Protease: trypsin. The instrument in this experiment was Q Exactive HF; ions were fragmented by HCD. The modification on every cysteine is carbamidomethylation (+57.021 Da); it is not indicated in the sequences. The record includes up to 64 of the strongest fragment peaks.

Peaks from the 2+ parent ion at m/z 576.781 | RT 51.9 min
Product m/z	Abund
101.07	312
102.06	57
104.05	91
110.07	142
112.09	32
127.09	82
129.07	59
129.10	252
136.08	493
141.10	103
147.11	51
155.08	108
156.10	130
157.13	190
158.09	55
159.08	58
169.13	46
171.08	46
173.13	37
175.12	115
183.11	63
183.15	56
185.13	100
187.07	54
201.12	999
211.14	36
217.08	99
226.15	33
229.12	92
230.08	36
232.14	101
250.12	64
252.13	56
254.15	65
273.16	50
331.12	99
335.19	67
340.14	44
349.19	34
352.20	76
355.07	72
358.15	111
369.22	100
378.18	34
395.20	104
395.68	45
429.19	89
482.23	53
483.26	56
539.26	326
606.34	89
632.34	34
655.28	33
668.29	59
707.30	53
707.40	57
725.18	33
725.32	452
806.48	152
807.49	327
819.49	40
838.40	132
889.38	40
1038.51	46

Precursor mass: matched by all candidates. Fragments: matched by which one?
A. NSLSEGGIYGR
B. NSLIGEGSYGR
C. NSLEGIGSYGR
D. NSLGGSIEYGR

Answer: B (NSLIGEGSYGR). Series b and y, matched ions: 5 for A, 9 for B, 7 for C and 5 for D.

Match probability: 90%
Ions assigned: {"136.08": "imm Y", "725.32": "y(7)", "539.26": "y(5)", "838.40": "y(8)", "175.12": "y(1)", "395.20": "y(3)", "232.14": "y(2)", "331.12": "internal-GEGS", "668.29": "y(6)", "102.06": "imm E", "158.09": "y(1)-NH3", "482.23": "y(4)", "1038.51": "y(10)", "378.18": "y(3)-NH3", "112.09": "imm R-NH3"}